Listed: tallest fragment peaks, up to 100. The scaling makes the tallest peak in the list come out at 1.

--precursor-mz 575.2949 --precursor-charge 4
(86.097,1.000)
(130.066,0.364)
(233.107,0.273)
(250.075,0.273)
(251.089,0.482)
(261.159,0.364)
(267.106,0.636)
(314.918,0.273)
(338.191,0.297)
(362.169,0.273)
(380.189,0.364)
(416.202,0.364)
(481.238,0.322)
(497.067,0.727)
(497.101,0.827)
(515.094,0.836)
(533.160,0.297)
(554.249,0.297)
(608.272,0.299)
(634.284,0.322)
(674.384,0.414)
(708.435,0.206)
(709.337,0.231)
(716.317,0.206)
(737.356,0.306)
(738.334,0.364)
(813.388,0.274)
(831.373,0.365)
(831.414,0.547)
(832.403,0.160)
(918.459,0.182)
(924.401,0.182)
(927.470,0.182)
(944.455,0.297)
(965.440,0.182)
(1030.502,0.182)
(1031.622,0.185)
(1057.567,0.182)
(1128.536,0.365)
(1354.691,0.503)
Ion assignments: y_2 +NK at 261.16, y_7 at 831.41, y_7^2 at 416.20, y_9 +LL at 1057.57, b_2 +EH at 267.11, b_3 +L at 380.19, b_6 +IDE at 737.36, b_8 +LD at 965.44, b_9 +Y at 1128.54, b_11 +IL at 1354.69, y_7-H2O at 813.39, y_8-NH3 at 927.47, b_7-H2O at 832.40, immonium L/I at 86.10
Peptide candidates:
- EHLIDELDYILLPTEGWNK	secure, 99%
PTMs: none
Elemental formula: C106H160N24O33
Theoretical neutral mass: 2297.1580 Da
Mass error: -3.2 ppm
From protein: Ubiquitin carboxyl-terminal hydrolase 15 (USP15, Q9Y4E8)

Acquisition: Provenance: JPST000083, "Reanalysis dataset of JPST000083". Material from Homo sapiens was analysed. Sample details: strain: 414C2 induced pluripotent stem cell line; material: cells. Peptides were generated by digestion with trypsin. Run on TripleTOF 5600.